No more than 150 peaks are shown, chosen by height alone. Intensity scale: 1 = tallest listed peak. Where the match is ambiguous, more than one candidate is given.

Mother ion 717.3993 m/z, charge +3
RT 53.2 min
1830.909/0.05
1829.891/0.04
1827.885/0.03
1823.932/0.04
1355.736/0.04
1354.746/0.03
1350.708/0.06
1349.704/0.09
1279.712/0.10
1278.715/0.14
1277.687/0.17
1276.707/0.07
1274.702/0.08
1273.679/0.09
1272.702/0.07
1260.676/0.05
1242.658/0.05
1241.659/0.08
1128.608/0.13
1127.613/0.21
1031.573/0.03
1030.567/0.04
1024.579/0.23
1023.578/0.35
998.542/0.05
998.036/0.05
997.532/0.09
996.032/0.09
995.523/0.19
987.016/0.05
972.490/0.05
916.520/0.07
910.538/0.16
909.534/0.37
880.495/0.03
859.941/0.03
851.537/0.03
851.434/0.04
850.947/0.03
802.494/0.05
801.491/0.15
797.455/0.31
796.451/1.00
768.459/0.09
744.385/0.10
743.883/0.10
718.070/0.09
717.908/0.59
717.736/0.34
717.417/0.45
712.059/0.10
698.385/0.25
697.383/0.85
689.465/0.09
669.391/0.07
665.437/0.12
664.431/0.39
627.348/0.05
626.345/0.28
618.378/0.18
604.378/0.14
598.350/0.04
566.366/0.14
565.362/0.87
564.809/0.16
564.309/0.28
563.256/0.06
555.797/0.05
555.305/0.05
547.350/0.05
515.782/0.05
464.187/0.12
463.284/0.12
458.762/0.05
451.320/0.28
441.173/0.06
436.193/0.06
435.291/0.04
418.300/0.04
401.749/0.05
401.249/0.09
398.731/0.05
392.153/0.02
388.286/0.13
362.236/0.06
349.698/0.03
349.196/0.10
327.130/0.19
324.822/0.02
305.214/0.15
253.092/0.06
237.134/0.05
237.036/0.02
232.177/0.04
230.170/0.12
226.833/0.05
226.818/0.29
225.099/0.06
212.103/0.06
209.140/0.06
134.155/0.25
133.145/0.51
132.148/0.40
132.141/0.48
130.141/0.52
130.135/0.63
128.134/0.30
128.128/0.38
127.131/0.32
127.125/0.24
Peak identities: 451.32 -> y1 +K[TMTpro] | 565.36 -> y2 +N | 664.43 -> y3 +V | 801.49 -> y4 +H | 401.25 -> y4++ | 916.52 -> y5 +D | 458.76 -> y5++ | 1030.57 -> y6 +N | 515.78 -> y6++ | 1127.61 -> y7 +P | 564.31 -> y7++ | 1241.66 -> y8 +N | 1354.75 -> y9 +I | 362.24 -> b1 +[TMTpro]-G | 463.28 -> b2 +T | 626.35 -> b3 +Y | 697.38 -> b4 +A | 796.45 -> b5 +V | 909.53 -> b6 +I | 1023.58 -> b7 +N | 1349.70 -> b10 +PND | 743.88 -> b11++ +H | 547.35 -> y2-H2O | 555.31 -> y7-H2O++ | 555.80 -> y7-NH3++ | 435.29 -> a2 | 598.35 -> a3 | 669.39 -> a4 | 768.46 -> a5 | 209.14 -> int(HV-CO) | 212.10 -> int(NP) | 225.10 -> int(DH-CO) | 237.13 -> int(HV) | 253.09 -> int(DH) | 327.13 -> int(PND) | 441.17 -> int(NPND) | 464.19 -> int(PNDH) | 563.26 -> int(PNDHV) | 305.21 -> whole tag | 127.13 -> reporter | 127.13 -> reporter | 128.13 -> reporter | 128.13 -> reporter | 130.14 -> reporter | 130.14 -> reporter | 132.14 -> reporter | 132.15 -> reporter | 133.15 -> reporter | 134.16 -> reporter | 401.75 -> y4++ iso1 | 564.81 -> y7++ iso1 | 566.37 -> y2 iso1 | 627.35 -> b3 iso1 | 665.44 -> y3 iso1 | 698.39 -> b4 iso1 | 744.39 -> b11++ iso1 | 797.46 -> b5 iso1 | 802.49 -> y4 iso1 | 910.54 -> b6 iso1 | 1024.58 -> b7 iso1 | 1031.57 -> y6 iso1 | 1128.61 -> y7 iso1 | 1242.66 -> y8 iso1 | 1350.71 -> b10 iso1
Best candidate: [TMTpro]-GTYAVINPNDHVNK[TMTpro]
Conf.: 99%
Calculated monoisotopic mass: 2149.1777 Da; Mass error: -0.8 ppm; Explained intensity: 74%; Protein match: Aspartate ammonia-lyase (aspA, Q6MJC4); Position in protein: 131-144; Order not shown by the fragments: none

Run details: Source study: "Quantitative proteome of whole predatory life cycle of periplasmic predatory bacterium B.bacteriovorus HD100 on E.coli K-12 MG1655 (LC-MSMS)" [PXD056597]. The sample was sourced from Bdellovibrio bacteriovorus HD100. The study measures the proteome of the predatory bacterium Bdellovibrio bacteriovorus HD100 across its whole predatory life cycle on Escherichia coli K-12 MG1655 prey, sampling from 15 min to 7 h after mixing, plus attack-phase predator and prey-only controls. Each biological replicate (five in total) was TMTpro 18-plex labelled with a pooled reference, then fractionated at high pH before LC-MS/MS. The enzyme used for digestion was trypsin. Spectra from Orbitrap Fusion Lumos.